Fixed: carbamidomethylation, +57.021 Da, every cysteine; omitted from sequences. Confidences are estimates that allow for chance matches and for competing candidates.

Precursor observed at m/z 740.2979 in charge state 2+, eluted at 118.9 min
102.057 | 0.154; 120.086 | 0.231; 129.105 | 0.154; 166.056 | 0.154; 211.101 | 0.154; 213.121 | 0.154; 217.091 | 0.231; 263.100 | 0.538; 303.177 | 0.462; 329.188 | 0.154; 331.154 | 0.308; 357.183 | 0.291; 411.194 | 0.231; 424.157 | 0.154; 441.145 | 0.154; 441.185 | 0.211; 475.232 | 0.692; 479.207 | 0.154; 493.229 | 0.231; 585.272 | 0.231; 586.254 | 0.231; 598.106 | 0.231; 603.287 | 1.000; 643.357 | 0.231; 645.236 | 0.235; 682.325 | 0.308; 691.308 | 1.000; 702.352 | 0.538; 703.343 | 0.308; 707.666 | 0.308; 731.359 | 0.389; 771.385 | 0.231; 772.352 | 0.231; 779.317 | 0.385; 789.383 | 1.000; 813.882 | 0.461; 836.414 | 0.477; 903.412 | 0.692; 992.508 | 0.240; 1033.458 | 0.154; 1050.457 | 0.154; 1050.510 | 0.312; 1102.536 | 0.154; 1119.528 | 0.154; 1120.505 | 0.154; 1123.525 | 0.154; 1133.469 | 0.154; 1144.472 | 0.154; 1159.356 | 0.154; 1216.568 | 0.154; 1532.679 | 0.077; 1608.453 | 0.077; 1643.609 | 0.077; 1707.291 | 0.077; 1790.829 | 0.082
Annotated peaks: 263.100 (b2); 303.177 (y3); 475.232 (y5); 585.272 (y6-18); 586.254 (y6-17); 603.287 (y6); 691.308 (precursor-98^2+); 702.352 (y7); 771.385 (y8-18); 772.352 (y8-17); 789.383 (y8); 903.412 (y9); 1033.458 (y10-17); 1050.510 (y10); 1119.528 (y11-98)
First choice: FDS[Phospho]FNSVQGDGAR (confidence 99%)
PTMs: phosphorylation on S3
Formula: C59H87N18O25P
Precursor error: -1.0 ppm
Share of listed intensity explained: 47%
Bonds covered: 8 of 12
Observed mass: 1478.581 Da
Residues the ladder does not order: F1-D2, G9-D10, G11-R13

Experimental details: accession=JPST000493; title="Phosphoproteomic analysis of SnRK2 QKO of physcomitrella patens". Recorded for this sample: organism: Physcomitrella patens. Proteins were digested with trypsin. Mass spectrometer: TripleTOF 5600.